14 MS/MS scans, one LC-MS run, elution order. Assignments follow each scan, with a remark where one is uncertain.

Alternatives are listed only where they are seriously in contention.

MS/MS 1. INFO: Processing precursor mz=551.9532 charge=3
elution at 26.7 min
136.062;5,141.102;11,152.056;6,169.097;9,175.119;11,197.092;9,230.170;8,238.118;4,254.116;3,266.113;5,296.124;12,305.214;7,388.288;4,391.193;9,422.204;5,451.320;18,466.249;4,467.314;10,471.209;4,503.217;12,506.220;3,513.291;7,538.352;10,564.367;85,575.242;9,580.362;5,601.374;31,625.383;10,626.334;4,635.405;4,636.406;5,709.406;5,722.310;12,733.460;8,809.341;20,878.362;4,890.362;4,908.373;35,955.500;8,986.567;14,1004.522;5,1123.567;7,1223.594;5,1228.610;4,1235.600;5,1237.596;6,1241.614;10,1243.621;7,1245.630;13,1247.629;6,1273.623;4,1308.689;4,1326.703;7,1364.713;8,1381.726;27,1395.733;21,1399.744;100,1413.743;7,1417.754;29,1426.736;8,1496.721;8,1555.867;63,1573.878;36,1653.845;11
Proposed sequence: [TMTpro]-RGT[Phospho]GGSESSK[TMTpro] (confidence 60%); alternatively [TMTpro]-RGTGGS[Phospho]ESSK[TMTpro] (confidence 30%)
Peak assignments, assuming the first: cleaved tag = 305.214; y1+ = 451.320; b7-H3PO4++ = 466.249; y2+ = 538.352; b3-H3PO4+ = 601.374; y3+ = 625.383; y7+ = 955.500; precursor+ = 1653.845

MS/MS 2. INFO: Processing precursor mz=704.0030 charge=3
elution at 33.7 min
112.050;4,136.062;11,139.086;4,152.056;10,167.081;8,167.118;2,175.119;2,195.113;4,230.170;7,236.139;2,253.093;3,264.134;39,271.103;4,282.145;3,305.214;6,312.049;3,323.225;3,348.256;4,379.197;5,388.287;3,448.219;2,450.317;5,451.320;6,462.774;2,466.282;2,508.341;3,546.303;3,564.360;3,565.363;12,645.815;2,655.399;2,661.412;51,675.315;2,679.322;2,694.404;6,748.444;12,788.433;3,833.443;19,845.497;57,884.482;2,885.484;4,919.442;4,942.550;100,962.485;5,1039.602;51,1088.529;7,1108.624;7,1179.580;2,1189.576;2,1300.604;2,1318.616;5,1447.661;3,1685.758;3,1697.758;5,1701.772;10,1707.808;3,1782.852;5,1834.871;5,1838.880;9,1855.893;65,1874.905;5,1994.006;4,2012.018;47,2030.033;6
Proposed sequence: [TMTpro]-GRAEDEGS[Phospho]TEEGGK[TMTpro] (confidence 75%); alternatively [TMTpro]-GRAEDEGST[Phospho]EEGGK[TMTpro] (confidence 15%)
Protein's organism: Mus musculus
Peak assignments, assuming the first: cleaved tag = 305.214; y1+ = 451.320; y2+ = 508.341; y3+ = 565.363; y4+ = 694.404; b5+ = 833.443; b6+ = 962.485; b8-H3PO4+ = 1088.529; y9-H3PO4+ = 1179.580; b9-H3PO4+ = 1189.576; b10-H3PO4+ = 1318.616; b11-H3PO4+ = 1447.661

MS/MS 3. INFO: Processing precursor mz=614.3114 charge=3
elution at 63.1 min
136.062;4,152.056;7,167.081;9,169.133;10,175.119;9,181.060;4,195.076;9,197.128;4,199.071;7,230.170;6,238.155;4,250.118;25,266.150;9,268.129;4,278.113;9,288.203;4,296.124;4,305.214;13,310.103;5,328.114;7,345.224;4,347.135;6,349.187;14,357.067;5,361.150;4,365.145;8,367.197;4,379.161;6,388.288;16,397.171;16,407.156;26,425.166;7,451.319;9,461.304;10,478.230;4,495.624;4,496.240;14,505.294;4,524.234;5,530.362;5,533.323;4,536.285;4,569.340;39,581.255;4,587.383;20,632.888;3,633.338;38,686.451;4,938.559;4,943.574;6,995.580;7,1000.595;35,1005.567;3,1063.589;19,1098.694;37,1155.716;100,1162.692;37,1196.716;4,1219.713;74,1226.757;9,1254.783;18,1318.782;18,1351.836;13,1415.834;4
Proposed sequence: [Acetyl]-SES[Phospho]PVGPK[TMTpro]PTM[Oxidation]LR (confidence 80%); alternatively [Acetyl]-S[Phospho]ESPVGPK[TMTpro]PTM[Oxidation]LR (confidence 20%)
Protein's organism: Mus musculus
Peak assignments, assuming the first: y1+ = 175.119; y2+ = 288.203; cleaved tag = 305.214; b3-H3PO4+ = 328.114; b4-H3PO4+ = 425.166; b5-H3PO4+ = 524.234; y6++ = 533.323; y4+ = 536.285; y5-CH4SO+ = 569.340; b6-H3PO4+ = 581.255; internal-GPK[TMTpro] = 587.383; y5+ = 633.338; internal-VGPK[TMTpro] = 686.451; y7-CH4SO+ = 1098.694; y8-CH4SO+ = 1155.716; y7+ = 1162.692; y8+ = 1219.713; y9-CH4SO+ = 1254.783; y9+ = 1318.782; y10-CH4SO+ = 1351.836; y10+ = 1415.834

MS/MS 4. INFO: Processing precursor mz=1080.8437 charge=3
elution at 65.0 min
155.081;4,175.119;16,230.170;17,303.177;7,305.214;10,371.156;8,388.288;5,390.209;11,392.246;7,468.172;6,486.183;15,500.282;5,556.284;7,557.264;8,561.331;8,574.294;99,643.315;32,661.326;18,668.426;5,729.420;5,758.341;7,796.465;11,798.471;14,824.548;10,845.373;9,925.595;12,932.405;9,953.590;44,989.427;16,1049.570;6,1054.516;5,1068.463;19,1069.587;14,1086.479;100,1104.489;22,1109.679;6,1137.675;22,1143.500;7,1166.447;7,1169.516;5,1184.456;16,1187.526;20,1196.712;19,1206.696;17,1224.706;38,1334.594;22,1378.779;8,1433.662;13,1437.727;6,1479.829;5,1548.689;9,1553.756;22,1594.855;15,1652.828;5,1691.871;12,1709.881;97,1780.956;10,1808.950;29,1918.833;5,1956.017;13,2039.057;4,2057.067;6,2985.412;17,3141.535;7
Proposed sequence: [TMTpro]-SK[TMTpro]EPSSPGTDDVFTPGSSDS[Phospho]PSSQR (confidence 85%); alternatively [TMTpro]-SK[TMTpro]EPSSPGTDDVFTPGSS[Phospho]DSPSSQR (confidence 10%)
Modifications: a TMTpro tag on the N-terminus, a TMTpro tag on K2 and phosphorylation on S20
Elemental formula: C120[13C]14H213N32[15N]4O54P
Protein's organism: Mus musculus
Peak assignments, assuming the first: internal-PG = 155.081; y1+ = 175.119; y2+ = 303.177; cleaved tag = 305.214; internal-PGTD = 371.156; y3+ = 390.209; b1+ = 392.246; internal-PGTDD = 486.183; y5-H2O+ = 556.284; y5-NH3+ = 557.264; y5+ = 574.294; y6-H3PO4+ = 643.315; y7-H3PO4+ = 758.341; b2+ = 824.548; y8-H3PO4+ = 845.373; a3+ = 925.595; y9-H3PO4+ = 932.405; b3+ = 953.590; y10-H3PO4+ = 989.427; y11-H3PO4+ = 1086.479; a5+ = 1109.679; b5+ = 1137.675; y11-H2O+ = 1166.447; y11+ = 1184.456; y12-H3PO4+ = 1187.526; a6+ = 1196.712; b6-H2O+ = 1206.696; b6+ = 1224.706; y13-H3PO4+ = 1334.594; b8+ = 1378.779; y14-H3PO4+ = 1433.662; b9+ = 1479.829; y15-H3PO4+ = 1548.689; b10+ = 1594.855; b11-H2O+ = 1691.871; b11+ = 1709.881; a12+ = 1780.956; b12+ = 1808.950; y19-H3PO4+ = 1918.833; b13+ = 1956.017; b14-H2O+ = 2039.057; b14+ = 2057.067

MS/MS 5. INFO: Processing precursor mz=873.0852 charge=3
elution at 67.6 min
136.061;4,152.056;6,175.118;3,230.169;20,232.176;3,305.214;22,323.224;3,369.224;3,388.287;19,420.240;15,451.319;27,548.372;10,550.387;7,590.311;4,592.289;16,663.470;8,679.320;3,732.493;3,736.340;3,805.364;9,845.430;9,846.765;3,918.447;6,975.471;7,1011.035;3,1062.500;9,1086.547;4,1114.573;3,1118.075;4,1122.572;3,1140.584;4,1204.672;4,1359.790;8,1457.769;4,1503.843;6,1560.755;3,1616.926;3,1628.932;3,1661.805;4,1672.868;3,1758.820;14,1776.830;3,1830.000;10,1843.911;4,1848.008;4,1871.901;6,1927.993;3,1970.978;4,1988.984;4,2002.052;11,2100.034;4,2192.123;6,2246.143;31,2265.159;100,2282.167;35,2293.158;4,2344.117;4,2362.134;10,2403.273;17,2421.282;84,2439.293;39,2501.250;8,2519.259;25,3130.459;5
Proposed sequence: [TMTpro]-DGDSGS[Phospho]LGSPSASRES[Phospho]LVK[TMTpro] (confidence 85%); alternatively [TMTpro]-DGDSGS[Phospho]LGSPSAS[Phospho]RESLVK[TMTpro] (confidence 10%); alternatively [TMTpro]-DGDSGS[Phospho]LGSPS[Phospho]ASRESLVK[TMTpro] (confidence 5%)
Modifications: a TMTpro tag on the N-terminus, phosphorylation on S6, phosphorylation on S16 and a TMTpro tag on K19
Elemental formula: C90[13C]14H177N25[15N]4O44P2
Protein's organism: Mus musculus
Peak assignments, assuming the first: cleaved tag = 305.214; b1+ = 420.240; y1+ = 451.319; y2+ = 550.387; b3+ = 592.289; y3+ = 663.470; b4+ = 679.320; y4-H3PO4+ = 732.493; b5+ = 736.340; b6-H3PO4+ = 805.364; b7-H3PO4+ = 918.447; b8-H3PO4+ = 975.471; b9-H3PO4+ = 1062.500; y10-H3PO4+ = 1359.790; y10+ = 1457.769; y12-H3PO4+ = 1503.843; b14-H3PO4+ = 1560.755; y13-H3PO4+ = 1616.926; y16-H3PO4+ = 1927.993; y18-H3PO4+ = 2100.034

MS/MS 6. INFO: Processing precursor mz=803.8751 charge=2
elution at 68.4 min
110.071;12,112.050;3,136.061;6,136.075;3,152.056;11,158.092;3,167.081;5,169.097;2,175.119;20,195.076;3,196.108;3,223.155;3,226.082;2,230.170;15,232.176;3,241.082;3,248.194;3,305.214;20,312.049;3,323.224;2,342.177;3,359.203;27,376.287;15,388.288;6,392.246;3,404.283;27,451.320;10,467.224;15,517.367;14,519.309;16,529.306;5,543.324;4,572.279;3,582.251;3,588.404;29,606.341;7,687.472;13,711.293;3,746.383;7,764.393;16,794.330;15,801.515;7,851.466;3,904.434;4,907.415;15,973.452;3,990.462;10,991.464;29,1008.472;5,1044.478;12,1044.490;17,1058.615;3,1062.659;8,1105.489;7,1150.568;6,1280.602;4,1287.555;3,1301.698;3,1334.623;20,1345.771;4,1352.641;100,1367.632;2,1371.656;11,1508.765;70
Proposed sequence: [TMTpro]-VDSPFSSGS[Phospho]PSR (confidence 80%); alternatively [TMTpro]-VDSPFSS[Phospho]GSPSR (confidence 15%)
Protein's organism: Mus musculus
Peak assignments, assuming the first: y1-NH3+ = 158.092; y1+ = 175.119; cleaved tag = 305.214; y3-NH3+ = 342.177; y3+ = 359.203; a1+ = 376.287; b1+ = 404.283; b2+ = 519.309; y6-H3PO4+ = 572.279; b3+ = 606.341; y10-H3PO4+ = 990.462; y11-H3PO4+ = 1105.489; b9-H3PO4+ = 1150.568

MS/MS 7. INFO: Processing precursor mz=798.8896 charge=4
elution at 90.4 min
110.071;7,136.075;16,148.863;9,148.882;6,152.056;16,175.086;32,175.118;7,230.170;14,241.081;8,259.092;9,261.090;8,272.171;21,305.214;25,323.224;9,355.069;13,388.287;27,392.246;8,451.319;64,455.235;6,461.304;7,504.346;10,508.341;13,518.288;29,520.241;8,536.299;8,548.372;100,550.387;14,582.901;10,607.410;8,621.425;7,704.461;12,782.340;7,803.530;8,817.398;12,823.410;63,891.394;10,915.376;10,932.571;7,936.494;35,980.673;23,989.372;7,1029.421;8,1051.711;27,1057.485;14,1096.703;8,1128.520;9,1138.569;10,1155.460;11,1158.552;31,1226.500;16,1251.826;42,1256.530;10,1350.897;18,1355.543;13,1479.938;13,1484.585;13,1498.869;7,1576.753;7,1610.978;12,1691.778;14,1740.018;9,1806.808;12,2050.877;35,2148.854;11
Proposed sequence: [TMTpro]-SGS[Phospho]PSDNS[Phospho]GAEEMEVSLAK[TMTpro]PK[TMTpro] (confidence 55%); alternatively [TMTpro]-SGSPS[Phospho]DNS[Phospho]GAEEMEVSLAK[TMTpro]PK[TMTpro] (confidence 40%)
Protein's organism: Mus musculus
Peak assignments, assuming the first: internal-EE-H2O = 241.081; internal-EE = 259.092; internal-EM = 261.090; cleaved tag = 305.214; b1+ = 392.246; y1+ = 451.319; internal-AK[TMTpro] = 504.346; b3-H3PO4+ = 518.288; y2+ = 548.372; y5++ = 582.901; internal-SLAK[TMTpro] = 704.461; b5-H2O+ = 782.340; b6-H3PO4+ = 817.398; b6+ = 915.376; y3+ = 980.673; b7+ = 1029.421; y4+ = 1051.711; b9-H3PO4+ = 1155.460; b10-H3PO4+ = 1226.500; y6+ = 1251.826; y7+ = 1350.897; b11-H3PO4+ = 1355.543; y8+ = 1479.938; b12-H3PO4+ = 1484.585; y9+ = 1610.978; y10+ = 1740.018

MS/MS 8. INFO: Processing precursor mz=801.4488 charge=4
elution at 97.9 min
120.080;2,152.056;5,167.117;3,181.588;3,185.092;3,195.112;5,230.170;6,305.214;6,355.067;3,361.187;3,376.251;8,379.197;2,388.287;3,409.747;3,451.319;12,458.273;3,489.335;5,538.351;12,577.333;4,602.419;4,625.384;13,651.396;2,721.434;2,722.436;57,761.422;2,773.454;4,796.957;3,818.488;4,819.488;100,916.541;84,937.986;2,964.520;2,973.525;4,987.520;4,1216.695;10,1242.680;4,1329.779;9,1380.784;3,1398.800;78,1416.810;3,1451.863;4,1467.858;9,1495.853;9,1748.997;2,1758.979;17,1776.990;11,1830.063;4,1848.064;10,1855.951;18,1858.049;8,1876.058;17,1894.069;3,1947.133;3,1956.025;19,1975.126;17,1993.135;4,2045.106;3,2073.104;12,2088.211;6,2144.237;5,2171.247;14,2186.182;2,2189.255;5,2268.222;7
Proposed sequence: [TMTpro]-AILSEQNRIS[Phospho]PPPSVVLTPPPSSK[TMTpro] (confidence 95%)
Modifications: a TMTpro tag on the N-terminus, phosphorylation on S10 and a TMTpro tag on K24
Elemental formula: C128[13C]14H239N32[15N]4O44P
Protein's organism: Mus musculus
Peak assignments: internal-PP-CO = 167.117; internal-PS = 185.092; internal-PP = 195.112; cleaved tag = 305.214; b1+ = 376.251; internal-PPPS = 379.197; y1+ = 451.319; b2+ = 489.335; y2+ = 538.351; internal-PPPSVV = 577.333; b3+ = 602.419; y3+ = 625.384; y4+ = 722.436; b5+ = 818.488; y5+ = 819.488; y6+ = 916.541; b14++ = 937.986; b15++ = 987.520; b8+ = 1216.695; b9+ = 1329.779; b10-H3PO4+ = 1398.800; b11-H3PO4+ = 1495.853; b14-H3PO4+ = 1776.990; b15-H3PO4+ = 1876.058; b15-H2O+ = 1956.025; b16-H3PO4+ = 1975.126; a16+ = 2045.106; b16+ = 2073.104; b17-H3PO4+ = 2088.211; b17+ = 2186.182; b18-H3PO4+ = 2189.255

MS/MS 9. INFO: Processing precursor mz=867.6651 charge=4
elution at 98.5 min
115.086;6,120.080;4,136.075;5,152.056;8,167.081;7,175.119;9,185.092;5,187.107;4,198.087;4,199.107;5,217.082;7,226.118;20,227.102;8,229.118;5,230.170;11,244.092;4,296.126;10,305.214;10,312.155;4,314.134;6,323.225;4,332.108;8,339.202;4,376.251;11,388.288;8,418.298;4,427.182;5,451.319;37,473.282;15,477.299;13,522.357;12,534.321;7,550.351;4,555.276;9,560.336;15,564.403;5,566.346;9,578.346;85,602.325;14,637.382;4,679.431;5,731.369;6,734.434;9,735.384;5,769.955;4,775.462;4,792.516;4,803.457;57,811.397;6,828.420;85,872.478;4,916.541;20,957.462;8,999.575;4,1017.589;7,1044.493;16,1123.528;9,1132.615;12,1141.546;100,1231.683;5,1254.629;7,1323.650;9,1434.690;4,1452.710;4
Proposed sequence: [TMTpro]-ATTPQLTDVSEDLDQQS[Phospho]LPSEPEEALNR (confidence 80%); alternatively [TMTpro]-ATTPQLTDVS[Phospho]EDLDQQSLPSEPEEALNR (confidence 20%)
Protein's organism: Mus musculus
Peak assignments, assuming the first: internal-PS-H2O = 167.081; y1+ = 175.119; internal-PS = 185.092; internal-VS = 187.107; internal-TP = 199.107; internal-TD = 217.082; internal-PQ = 226.118; internal-EP = 227.102; internal-DL = 229.118; internal-DQ = 244.092; internal-PSE-H2O = 296.126; cleaved tag = 305.214; internal-PSE = 314.134; internal-SED = 332.108; internal-PQL = 339.202; b1+ = 376.251; internal-PEEA = 427.182; y4+ = 473.282; b2+ = 477.299; a3+ = 550.351; internal-PQLTD = 555.276; b3-H2O+ = 560.336; b3+ = 578.346; y5+ = 602.325; y6+ = 731.369; a5+ = 775.462; b5+ = 803.457; y7-NH3+ = 811.397; y7+ = 828.420; b6+ = 916.541; y8+ = 957.462; b7-H2O+ = 999.575; b7+ = 1017.589; y9+ = 1044.493; y10-H2O+ = 1123.528; b8+ = 1132.615; y10+ = 1141.546; b9+ = 1231.683; y11+ = 1254.629; y12-H3PO4+ = 1323.650

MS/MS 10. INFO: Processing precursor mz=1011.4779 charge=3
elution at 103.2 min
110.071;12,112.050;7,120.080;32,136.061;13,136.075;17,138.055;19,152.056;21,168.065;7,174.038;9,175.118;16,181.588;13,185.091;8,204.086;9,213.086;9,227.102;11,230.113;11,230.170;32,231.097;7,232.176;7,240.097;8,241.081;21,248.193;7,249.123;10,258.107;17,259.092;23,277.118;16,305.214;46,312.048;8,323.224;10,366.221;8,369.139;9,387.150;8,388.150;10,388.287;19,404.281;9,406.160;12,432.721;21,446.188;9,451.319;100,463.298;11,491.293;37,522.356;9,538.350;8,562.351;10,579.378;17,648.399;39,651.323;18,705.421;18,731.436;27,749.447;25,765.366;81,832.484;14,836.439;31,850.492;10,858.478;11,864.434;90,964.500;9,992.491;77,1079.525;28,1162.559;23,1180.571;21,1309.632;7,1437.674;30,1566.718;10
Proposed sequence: [TMTpro]-WC[Carbamidomethyl]NVQSTQEEFEELTTS[Phospho]QK[TMTpro] (confidence 95%)
Modifications: a TMTpro tag on the N-terminus, carbamidomethylation on C2, phosphorylation on S17 and a TMTpro tag on K19
Elemental formula: C115[13C]14H201N28[15N]4O47PS
Protein's organism: Mus musculus
Peak assignments: Imm-F = 120.080; internal-TQ = 230.113; internal-EE-CO = 231.097; internal-QE-H2O = 240.097; internal-EE-H2O = 241.081; internal-EF-CO = 249.123; internal-QE = 258.107; internal-EE = 259.092; internal-EF = 277.118; cleaved tag = 305.214; internal-QEE-H2O = 369.139; internal-QEE = 387.150; internal-EEF-H2O = 388.150; internal-EEF = 406.160; internal-STQE = 446.188; y1+ = 451.319; a1+ = 463.298; b1+ = 491.293; y2-NH3+ = 562.351; y2+ = 579.378; y3-H3PO4+ = 648.399; b2+ = 651.323; y4-H3PO4+ = 749.447; b3+ = 765.366; a4+ = 836.439; y5-H3PO4+ = 850.492; b4+ = 864.434; a5+ = 964.500; b5+ = 992.491; b6+ = 1079.525; b7-H2O+ = 1162.559; b7+ = 1180.571; b9+ = 1437.674; b10+ = 1566.718

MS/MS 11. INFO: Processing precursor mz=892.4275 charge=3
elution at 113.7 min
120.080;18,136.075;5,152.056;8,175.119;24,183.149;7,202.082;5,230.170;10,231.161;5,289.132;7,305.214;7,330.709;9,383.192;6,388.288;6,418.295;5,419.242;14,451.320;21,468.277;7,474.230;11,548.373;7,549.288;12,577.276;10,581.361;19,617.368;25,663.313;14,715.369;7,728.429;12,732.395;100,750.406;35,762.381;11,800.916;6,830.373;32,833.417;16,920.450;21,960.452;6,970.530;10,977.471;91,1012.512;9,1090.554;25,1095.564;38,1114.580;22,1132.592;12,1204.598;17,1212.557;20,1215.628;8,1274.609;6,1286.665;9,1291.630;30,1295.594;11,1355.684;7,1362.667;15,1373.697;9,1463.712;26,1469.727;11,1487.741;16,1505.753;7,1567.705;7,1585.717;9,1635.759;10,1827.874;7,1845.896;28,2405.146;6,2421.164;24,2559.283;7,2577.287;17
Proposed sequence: [TMTpro]-RSS[Phospho]DPLGDTASNLGSAVDELMR (confidence 55%); alternatively [TMTpro]-RS[Phospho]SDPLGDTASNLGSAVDELMR (confidence 45%)
Protein's organism: Mus musculus
Peak assignments, assuming the first: y1+ = 175.119; internal-SN = 202.082; b1++ = 231.161; y2-NH3+ = 289.132; cleaved tag = 305.214; internal-DPLG = 383.192; y3+ = 419.242; b3-H3PO4+ = 617.368; y5+ = 663.313; b4-H3PO4+ = 732.395; y6+ = 762.381; b13-H3PO4++ = 800.916; b4+ = 830.373; y7+ = 833.417; y8+ = 920.450; y9-NH3+ = 960.452; y9+ = 977.471; y10+ = 1090.554; b8-H3PO4+ = 1114.580; y11+ = 1204.598; b8+ = 1212.557; b9-H3PO4+ = 1215.628; y12-NH3+ = 1274.609; b10-H3PO4+ = 1286.665; y12+ = 1291.630; b9-H2O+ = 1295.594; y13+ = 1362.667; b11-H3PO4+ = 1373.697; y14+ = 1463.712; b12-H3PO4+ = 1487.741; b12-H2O+ = 1567.705; b12+ = 1585.717; y16+ = 1635.759; y18-H2O+ = 1827.874; y18+ = 1845.896

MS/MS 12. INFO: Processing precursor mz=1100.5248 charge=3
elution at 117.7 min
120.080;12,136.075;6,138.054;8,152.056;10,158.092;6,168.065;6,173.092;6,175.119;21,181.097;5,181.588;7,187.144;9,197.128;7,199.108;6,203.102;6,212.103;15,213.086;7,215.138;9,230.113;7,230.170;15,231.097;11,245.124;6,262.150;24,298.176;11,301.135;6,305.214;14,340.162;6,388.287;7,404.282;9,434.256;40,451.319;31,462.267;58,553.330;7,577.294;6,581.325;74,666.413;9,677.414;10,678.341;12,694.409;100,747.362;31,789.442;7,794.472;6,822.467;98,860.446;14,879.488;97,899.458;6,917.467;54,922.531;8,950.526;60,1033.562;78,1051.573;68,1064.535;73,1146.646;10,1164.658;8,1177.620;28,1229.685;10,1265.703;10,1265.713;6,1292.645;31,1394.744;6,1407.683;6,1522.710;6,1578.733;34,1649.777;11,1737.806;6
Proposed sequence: [TMTpro]-EFLQGATITEASAGNDDIFGLS[Phospho]TDSLSR (confidence 98%)
Modifications: a TMTpro tag on the N-terminus and phosphorylation on S22
Elemental formula: C132[13C]7H221N34[15N]2O54P
Protein's organism: Mus musculus
Peak assignments: Imm-F = 120.080; y1-NH3+ = 158.092; internal-AT = 173.092; y1+ = 175.119; internal-TI-CO = 187.144; internal-TI-H2O = 197.128; internal-TE-CO = 203.102; internal-GAT-H2O = 212.103; internal-TE-H2O = 213.086; internal-TI = 215.138; internal-GAT = 230.113; internal-TE = 231.097; y2-NH3+ = 245.124; y2+ = 262.150; cleaved tag = 305.214; b1+ = 434.256; y4+ = 462.267; a2+ = 553.330; y5+ = 577.294; b2+ = 581.325; a3+ = 666.413; y6+ = 678.341; b3+ = 694.409; y7-H3PO4+ = 747.362; a4+ = 794.472; b4+ = 822.467; y8-H3PO4+ = 860.446; b5+ = 879.488; y9-H3PO4+ = 917.467; a6+ = 922.531; b6+ = 950.526; b7-H2O+ = 1033.562; b7+ = 1051.573; y10-H3PO4+ = 1064.535; b8-H2O+ = 1146.646; b8+ = 1164.658; y11-H3PO4+ = 1177.620; b9+ = 1265.703; y12-H3PO4+ = 1292.645; b10+ = 1394.744; y13-H3PO4+ = 1407.683; y15-H3PO4+ = 1578.733; y16-H3PO4+ = 1649.777

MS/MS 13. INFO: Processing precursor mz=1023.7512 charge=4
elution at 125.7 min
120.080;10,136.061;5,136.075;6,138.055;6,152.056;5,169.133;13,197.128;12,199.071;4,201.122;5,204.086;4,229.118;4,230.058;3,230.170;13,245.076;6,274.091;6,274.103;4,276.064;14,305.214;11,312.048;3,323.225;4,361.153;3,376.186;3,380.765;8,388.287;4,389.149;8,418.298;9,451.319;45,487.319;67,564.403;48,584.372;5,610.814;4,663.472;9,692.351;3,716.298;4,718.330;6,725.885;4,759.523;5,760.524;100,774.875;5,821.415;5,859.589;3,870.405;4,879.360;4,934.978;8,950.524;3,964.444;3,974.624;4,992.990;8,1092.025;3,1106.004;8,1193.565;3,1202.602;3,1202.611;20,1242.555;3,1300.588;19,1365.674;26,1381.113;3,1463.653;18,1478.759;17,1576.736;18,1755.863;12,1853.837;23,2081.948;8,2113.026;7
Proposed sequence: [TMTpro]-LS[Phospho]PPPGDHDYIYNLDESEGVC[Carbamidomethyl]DLFDVPVLK[TMTpro] (confidence 99%)
Modifications: a TMTpro tag on the N-terminus, phosphorylation on S2, carbamidomethylation on C21 and a TMTpro tag on K30
Elemental formula: C169[13C]14H278N37[15N]4O60PS
Protein's organism: Mus musculus
Peak assignments: Imm-F = 120.080; Imm-Y = 136.075; internal-VP-CO = 169.133; internal-VP = 197.128; internal-LD-CO = 201.122; internal-LD = 229.118; internal-DE = 245.076; internal-SEG = 274.103; internal-C[Carbamidomethyl]D = 276.064; cleaved tag = 305.214; internal-DLF = 376.186; y4++ = 380.765; internal-C[Carbamidomethyl]DL = 389.149; b1+ = 418.298; y1+ = 451.319; b2-H3PO4+ = 487.319; y2+ = 564.403; b3-H3PO4+ = 584.372; y3+ = 663.472; y4+ = 760.524; b12-H3PO4++ = 821.415; y5+ = 859.589; b12++ = 870.405; b14-H3PO4++ = 934.978; b7-H3PO4+ = 950.524; y6+ = 974.624; b16++ = 1106.004; b19-H3PO4++ = 1193.565; b9-H3PO4+ = 1202.611; b19++ = 1242.555; b9+ = 1300.588; b10-H3PO4+ = 1365.674; b10+ = 1463.653; b11-H3PO4+ = 1478.759; b11+ = 1576.736; b13-H3PO4+ = 1755.863; b13+ = 1853.837; b15+ = 2081.948; b16-H3PO4+ = 2113.026

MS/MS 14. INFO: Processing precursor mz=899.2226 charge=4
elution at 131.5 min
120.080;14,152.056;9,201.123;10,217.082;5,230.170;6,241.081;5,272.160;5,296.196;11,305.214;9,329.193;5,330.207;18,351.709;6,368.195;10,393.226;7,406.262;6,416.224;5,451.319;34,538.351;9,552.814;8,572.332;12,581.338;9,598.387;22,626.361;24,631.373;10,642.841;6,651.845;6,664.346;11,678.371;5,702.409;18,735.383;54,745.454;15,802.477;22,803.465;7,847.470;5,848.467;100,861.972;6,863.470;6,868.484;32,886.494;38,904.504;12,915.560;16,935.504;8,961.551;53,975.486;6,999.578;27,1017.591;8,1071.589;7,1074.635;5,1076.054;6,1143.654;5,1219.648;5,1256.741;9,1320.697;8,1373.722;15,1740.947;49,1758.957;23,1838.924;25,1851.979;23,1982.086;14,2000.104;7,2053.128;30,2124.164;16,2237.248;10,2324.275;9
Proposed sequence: [TMTpro]-TEEAILIS[Phospho]LAALQPGLTQVGSRPAS[Phospho]PLSGPR (confidence 65%); alternatively [TMTpro]-TEEAILISLAALQPGLTQVGS[Phospho]RPAS[Phospho]PLSGPR (confidence 10%); alternatively [TMTpro]-TEEAILIS[Phospho]LAALQPGLTQVGS[Phospho]RPASPLSGPR (confidence 5%); alternatively [TMTpro]-TEEAILIS[Phospho]LAALQPGLT[Phospho]QVGSRPASPLSGPR (confidence 5%)
Protein's organism: Mus musculus
Peak assignments, assuming the first: internal-GLT = 272.160; cleaved tag = 305.214; y3+ = 329.193; b1+ = 406.262; y4+ = 416.224; y6+ = 626.361; b3+ = 664.346; b4+ = 735.383; b5+ = 848.467; y9-H3PO4+ = 863.470; b6+ = 961.551; y22-H3PO4++ = 1071.589; b7+ = 1074.635; y21-H2O++ = 1076.054; b8-H3PO4+ = 1143.654; b9-H3PO4+ = 1256.741; y18-H3PO4+ = 1758.957; y18-H2O+ = 1838.924; y20-H3PO4+ = 2000.104

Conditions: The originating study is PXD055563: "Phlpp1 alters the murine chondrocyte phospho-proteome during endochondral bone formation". Organism(s): Mus musculus. Experimental condition: material: chondrocytes; extract: phosphopeptide enriched (Fe-NTA); fraction: 07. Protease: trypsin. Acquisition was done on Orbitrap Fusion Lumos.